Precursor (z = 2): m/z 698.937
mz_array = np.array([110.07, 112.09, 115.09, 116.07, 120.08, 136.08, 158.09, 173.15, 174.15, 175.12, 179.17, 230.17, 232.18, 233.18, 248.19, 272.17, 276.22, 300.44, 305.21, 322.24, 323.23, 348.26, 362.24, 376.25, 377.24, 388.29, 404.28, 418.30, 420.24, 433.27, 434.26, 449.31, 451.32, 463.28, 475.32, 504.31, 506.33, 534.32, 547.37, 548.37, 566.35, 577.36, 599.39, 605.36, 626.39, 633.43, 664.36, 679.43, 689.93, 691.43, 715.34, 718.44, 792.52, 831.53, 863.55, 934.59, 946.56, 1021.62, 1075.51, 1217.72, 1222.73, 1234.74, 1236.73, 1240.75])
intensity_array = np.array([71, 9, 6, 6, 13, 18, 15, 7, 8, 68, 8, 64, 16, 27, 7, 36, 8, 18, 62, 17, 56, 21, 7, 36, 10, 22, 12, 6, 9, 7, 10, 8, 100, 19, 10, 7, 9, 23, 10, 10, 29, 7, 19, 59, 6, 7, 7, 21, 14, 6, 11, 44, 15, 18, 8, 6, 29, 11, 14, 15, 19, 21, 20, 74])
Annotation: 305.21 intact tag; 348.26 a1; 376.25 b1; 451.32 y1; 463.28 b2; 506.33 a3; 534.32 b3; 566.35 y2; 577.36 a4; 605.36 b4; 679.43 y3; 689.93 parent-H2O++; 718.44 b5; 792.52 y4; 831.53 b6; 863.55 y5; 934.59 y6; 946.56 b7; 1021.62 y7
Suggested sequence: [TMTpro]-ASAALLDK[TMTpro]
Probability correct: 0.99
Modifications: a TMTpro tag on the N-terminus and a TMTpro tag on K8 | Calculated monoisotopic mass: 1395.8583 Da | Share of listed intensity explained: 39% | Backbone bonds with an ion: 7 of 7 | Neutral mass: 1395.859 Da | Order not fixed by the main ion series: none

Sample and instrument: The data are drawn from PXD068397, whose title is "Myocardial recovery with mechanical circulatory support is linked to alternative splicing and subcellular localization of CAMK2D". Sample from Homo sapiens. The digesting enzyme was trypsin. MS instrument: Q Exactive HF-X. Fragments with a clear isotope pattern were recalculated as singly charged ions.